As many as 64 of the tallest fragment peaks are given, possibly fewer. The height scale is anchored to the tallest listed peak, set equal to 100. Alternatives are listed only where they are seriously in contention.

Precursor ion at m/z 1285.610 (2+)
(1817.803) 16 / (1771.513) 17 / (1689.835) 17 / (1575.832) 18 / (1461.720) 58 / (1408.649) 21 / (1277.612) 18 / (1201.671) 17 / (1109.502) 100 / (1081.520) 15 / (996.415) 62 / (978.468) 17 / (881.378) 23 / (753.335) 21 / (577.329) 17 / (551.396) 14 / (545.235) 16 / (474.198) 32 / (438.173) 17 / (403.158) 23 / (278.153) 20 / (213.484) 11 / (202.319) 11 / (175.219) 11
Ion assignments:
  278.153 y2 +MK
  1461.720 y12
  1689.835 y14 +DI
  403.158 b3 +[-17.0265]-QYQ
  474.198 b4 +A
  545.235 b5 +A
  753.335 b7 +AH
  996.415 b9 +QD
  1109.502 b10 +I
Peptide candidates: {"[-17.0265]-QYQAAAHQDIPAMQQLSEWLMK": 0.90}
Calculated mass: 2569.2094 Da; Matched intensity: 59%; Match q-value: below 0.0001; Protein: Acyl-CoA dehydrogenase family member 11 (ACAD11, Q709F0); Measured neutral mass: 2569.205 Da; Order not fixed by the main ion series: Q1-Q3, A6-H7, P11-L20, M21-K22

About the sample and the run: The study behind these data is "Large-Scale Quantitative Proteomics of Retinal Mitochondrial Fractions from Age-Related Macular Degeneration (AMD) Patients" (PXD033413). The sample was obtained from Homo sapiens. Sample details: material: retinal pigment epithelium, organelle-enriched fraction; clinical group: no AMD (Minnesota Grading System stage 1). The protease here was trypsin. These spectra were measured on Orbitrap Fusion Lumos.